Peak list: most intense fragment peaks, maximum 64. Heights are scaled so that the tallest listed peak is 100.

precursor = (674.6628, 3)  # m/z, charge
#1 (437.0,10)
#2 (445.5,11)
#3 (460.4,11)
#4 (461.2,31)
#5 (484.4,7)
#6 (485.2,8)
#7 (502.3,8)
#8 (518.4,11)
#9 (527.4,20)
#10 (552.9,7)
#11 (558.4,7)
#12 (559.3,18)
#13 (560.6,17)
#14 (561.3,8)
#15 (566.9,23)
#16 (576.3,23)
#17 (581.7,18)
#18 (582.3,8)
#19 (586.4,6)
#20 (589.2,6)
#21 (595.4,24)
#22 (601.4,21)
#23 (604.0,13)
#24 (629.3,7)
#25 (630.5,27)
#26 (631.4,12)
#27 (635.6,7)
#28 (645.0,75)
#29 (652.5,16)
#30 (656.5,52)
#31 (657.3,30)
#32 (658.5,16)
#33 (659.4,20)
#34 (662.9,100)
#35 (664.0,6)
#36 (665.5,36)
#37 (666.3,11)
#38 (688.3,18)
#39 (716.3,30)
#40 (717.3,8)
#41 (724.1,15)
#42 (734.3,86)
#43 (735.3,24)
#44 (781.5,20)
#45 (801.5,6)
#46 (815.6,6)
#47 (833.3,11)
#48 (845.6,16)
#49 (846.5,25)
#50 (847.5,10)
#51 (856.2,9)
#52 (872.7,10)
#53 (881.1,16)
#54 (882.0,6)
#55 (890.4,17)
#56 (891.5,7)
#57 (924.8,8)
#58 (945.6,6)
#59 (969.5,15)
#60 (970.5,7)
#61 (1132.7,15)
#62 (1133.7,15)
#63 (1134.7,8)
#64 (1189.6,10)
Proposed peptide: EKSEDVPALYGVGTDGAASR, probability 99%
Modifications: none
Calculated monoisotopic mass: 2020.9702 Da
Measured neutral mass: 2020.967 Da
Order not shown by the fragments: E1-D5, P7-L9, G13-T14, G16-A17, S19-R20
Matched peaks:
mz,ion
461.2,y5
576.3,y6
734.3,y8
833.3,y9
890.4,y10
527.4,y11²⁺
589.2,b5
688.3,b6
969.5,b9
485.2,b9²⁺
1132.7,b10
566.9,b10²⁺
1189.6,b11
595.4,b11²⁺
645.0,b12²⁺
724.1,b14²⁺
781.5,b15²⁺
845.6,b17²⁺
881.1,b18²⁺
716.3,y8-H2O
586.4,b11-H2O²⁺
717.3,y8-H2O M+1
735.3,y8 M+1
891.5,y10 M+1
970.5,b9 M+1

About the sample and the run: The sample comes from Haloferax volcanii. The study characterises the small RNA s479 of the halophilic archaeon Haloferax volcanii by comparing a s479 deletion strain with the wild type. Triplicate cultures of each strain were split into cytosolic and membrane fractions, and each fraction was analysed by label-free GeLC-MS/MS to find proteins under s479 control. Conditions of this sample: strain: H66; genotype: wild type; material: cells; extract: cytosolic fraction; medium: Hv-Ca medium with uracil; time: exponential phase (OD650 0.6-0.74). enzyme=trypsin. For these measurements the instrument was LTQ Orbitrap Velos and fragmentation was done by CID. Fragments were measured at unit resolution, so match them within 0.5 m/z.